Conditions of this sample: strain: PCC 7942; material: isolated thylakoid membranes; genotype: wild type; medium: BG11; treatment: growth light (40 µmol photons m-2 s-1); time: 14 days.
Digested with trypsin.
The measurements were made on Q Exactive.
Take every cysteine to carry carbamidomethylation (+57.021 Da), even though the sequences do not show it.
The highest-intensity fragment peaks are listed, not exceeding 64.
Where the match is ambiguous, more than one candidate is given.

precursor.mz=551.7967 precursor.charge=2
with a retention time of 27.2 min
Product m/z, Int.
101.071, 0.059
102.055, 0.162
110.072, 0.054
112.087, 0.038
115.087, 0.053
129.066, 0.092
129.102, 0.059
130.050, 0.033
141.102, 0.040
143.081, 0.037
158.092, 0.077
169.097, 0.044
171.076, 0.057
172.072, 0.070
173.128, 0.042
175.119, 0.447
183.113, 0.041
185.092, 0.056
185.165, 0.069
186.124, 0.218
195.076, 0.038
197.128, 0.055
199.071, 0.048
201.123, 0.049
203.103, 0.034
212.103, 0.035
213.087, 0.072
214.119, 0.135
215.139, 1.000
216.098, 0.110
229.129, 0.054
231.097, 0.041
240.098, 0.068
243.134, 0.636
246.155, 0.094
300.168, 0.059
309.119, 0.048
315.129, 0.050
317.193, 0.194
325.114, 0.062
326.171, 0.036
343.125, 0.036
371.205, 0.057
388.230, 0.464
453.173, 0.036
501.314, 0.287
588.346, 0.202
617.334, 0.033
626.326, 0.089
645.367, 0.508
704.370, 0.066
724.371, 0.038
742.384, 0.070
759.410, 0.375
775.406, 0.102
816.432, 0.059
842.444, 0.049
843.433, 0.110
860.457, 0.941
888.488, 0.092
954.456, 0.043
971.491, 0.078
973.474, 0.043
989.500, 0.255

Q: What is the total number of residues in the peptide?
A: 11 residues in total.

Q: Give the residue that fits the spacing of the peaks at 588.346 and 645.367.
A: That is a gap of 57.021, so it matches glycine (G) (residue mass 57.021).

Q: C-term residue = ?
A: That is arginine (R).

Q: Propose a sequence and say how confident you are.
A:
- IETNGSLAAAR (confidence 99%)

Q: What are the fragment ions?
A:
102.055 imm E
112.087 imm R-NH3
115.087 int(AA-CO)
143.081 int(AA)
158.092 y1-NH3+
172.072 int(NG)
173.128 int(SL-CO)
175.119 y1+
183.113 int(SL-H2O)
201.123 int(SL)
203.103 int(ET-CO)
213.087 int(ET-H2O)
214.119 int(AAA)
215.139 a2+
216.098 int(TN)
229.129 y2-NH3+
231.097 int(ET)
243.134 b2+
246.155 y2+
300.168 y3-NH3+
317.193 y3+
326.171 b3-H2O+
371.205 y4-NH3+
388.230 y4+
501.314 y5+
588.346 y6+
645.367 y7+
742.384 y8-NH3+
759.410 y8+
842.444 y9-H2O+
843.433 y9-NH3+
860.457 y9+
971.491 y10-H2O+
989.500 y10+